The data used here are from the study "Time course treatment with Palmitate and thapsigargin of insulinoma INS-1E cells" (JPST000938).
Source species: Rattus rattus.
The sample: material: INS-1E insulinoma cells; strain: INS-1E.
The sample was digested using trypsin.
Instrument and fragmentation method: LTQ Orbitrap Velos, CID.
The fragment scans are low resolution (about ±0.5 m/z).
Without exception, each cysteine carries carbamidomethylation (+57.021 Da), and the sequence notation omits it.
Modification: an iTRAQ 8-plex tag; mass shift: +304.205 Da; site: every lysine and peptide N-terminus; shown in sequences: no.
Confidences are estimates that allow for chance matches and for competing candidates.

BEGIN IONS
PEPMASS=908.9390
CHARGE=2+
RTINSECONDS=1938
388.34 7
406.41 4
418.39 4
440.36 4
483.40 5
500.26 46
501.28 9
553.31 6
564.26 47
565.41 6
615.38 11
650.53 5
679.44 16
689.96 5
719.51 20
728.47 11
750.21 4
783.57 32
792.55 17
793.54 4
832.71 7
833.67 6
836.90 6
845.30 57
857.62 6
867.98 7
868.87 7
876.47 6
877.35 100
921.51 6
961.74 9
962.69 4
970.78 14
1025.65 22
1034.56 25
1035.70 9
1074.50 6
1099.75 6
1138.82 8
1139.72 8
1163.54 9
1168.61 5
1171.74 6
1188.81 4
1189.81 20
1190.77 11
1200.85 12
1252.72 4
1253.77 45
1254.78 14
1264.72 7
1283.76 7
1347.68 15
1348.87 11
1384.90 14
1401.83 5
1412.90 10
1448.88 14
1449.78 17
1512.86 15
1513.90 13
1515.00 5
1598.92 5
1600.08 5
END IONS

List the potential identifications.
TM[Oxidation]TELEIDM[Oxidation]NQR
Probability: 0.99

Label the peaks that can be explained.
{"y4": 564.26, "y5": 679.44, "y6": 792.55, "y7": 921.51, "y8": 1034.56, "y9": 1163.54, "y10": 1264.72, "b1": 406.41, "b2": 553.31, "b4": 783.57, "b6": 1025.65, "b7": 1138.82, "b8": 1253.77, "y4 isotope": 565.41, "y6 isotope": 793.54, "y8 isotope": 1035.70, "b8 isotope": 1254.78}

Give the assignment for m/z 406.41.
m/z 406.41 is b1: the first residue (T), charge 1+.